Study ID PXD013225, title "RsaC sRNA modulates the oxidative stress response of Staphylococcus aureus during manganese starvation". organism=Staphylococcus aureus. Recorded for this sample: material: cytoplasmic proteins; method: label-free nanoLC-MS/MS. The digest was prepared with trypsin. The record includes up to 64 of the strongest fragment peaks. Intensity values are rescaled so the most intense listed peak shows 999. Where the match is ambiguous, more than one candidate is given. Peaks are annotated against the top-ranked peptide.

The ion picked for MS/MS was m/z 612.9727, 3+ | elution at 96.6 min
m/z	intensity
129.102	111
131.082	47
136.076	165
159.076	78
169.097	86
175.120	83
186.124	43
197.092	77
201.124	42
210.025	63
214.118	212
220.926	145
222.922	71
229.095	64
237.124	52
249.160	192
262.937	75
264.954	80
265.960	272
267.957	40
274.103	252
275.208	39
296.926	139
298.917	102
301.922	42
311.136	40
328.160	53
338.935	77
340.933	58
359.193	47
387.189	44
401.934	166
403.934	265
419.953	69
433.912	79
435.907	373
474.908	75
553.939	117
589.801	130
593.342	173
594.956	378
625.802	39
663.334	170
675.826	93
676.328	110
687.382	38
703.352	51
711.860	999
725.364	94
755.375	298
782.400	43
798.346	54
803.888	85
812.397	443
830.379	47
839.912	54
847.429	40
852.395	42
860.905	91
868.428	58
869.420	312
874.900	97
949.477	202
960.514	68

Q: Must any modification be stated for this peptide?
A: No, nothing to report.

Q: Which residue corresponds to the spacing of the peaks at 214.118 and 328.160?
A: The observed gap, 114.042, agrees with the residue mass of asparagine (N), 114.043.

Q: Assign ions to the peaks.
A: 175.120 [y1+ +R] | 593.342 [y5+] | 589.801 [y11++] | 663.334 [y12++ +F] | 711.860 [y13++ +P] | 755.375 [y14++ +S] | 812.397 [y15++ +N] | 869.420 [y16++ +N] | 214.118 [b2+ +VN] | 328.160 [b3+ +N] | 703.352 [y13-NH3++] | 803.888 [y15-NH3++] | 860.905 [y16-NH3++] | 197.092 [b2-NH3+] | 311.136 [b3-NH3+] | 186.124 [a2+]

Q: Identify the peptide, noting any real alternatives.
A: VNNSPFAGREGDFVTAR
Confidence in the match: confident
Lower-ranked matches: -

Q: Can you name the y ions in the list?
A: y1, y5, y11, y12, y13, y14, y15 and y16.